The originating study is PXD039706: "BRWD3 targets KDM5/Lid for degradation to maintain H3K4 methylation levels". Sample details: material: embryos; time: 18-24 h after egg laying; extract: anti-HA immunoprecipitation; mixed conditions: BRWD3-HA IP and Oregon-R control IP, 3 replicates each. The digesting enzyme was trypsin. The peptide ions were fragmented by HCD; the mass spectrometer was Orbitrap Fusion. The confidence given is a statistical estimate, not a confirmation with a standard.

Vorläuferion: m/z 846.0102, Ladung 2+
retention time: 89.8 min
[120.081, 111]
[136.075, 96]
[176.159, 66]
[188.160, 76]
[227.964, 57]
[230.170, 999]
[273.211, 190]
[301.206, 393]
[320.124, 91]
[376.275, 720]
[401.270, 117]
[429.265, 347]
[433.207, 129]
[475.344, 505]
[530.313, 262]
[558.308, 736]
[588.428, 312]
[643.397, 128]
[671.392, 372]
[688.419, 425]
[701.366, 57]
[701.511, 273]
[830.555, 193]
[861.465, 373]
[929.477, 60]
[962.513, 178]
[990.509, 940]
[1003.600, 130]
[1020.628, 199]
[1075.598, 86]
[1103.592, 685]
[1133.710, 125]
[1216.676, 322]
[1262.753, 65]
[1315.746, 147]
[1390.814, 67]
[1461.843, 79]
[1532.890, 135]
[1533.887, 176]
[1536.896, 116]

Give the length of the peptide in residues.
10 residues in total.

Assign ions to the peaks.
y1 at 376.275, y2 at 475.344, y3 at 588.428, y4 at 701.511, y5 at 830.555, y6 at 1020.628, y7 at 1133.710, y8 at 1262.753, y9 at 1390.814, b1 at 301.206, b2 at 429.265, b3 at 558.308, b4 at 671.392, b5 at 861.465, b6 at 990.509, b7 at 1103.592, b8 at 1216.676, b9 at 1315.746, y6-NH3 at 1003.600, a1 at 273.211, a2 at 401.270, a3 at 530.313, a4 at 643.397, a6 at 962.513, a7 at 1075.598, int W(kyn)E at 320.124, int ELW(kyn) at 433.207, whole tag at 230.170

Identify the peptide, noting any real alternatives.
(tmt)-AQELW(kyn)ELIVK(tmt) (0.90)